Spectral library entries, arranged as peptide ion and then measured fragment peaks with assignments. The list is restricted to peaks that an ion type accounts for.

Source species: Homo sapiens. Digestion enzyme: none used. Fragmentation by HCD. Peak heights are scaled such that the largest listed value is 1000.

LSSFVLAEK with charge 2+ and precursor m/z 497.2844
#1 120.081   582 "Imm-F"
#2 129.103   462 "y1-H2O"
#3 147.113   225 "y1"
#4 173.129   661 "a2"
#5 183.113   182 "b2-H2O"
#6 201.124   583 "b2"
#7 258.147   147 "y2-H2O"
#8 270.145   120 "b3-H2O"
#9 276.157   198 "y2"
#10 334.175   288 "int. SFV"
#11 347.192   447 "y3"
#12 421.210   189 "int. SSFV"
#13 460.280   521 "y4"
#14 559.344   437 "y5"
#15 706.415   321 "y6"
#16 793.447   1000 "y7"
#17 880.479   935 "y8"
Confidence: 99%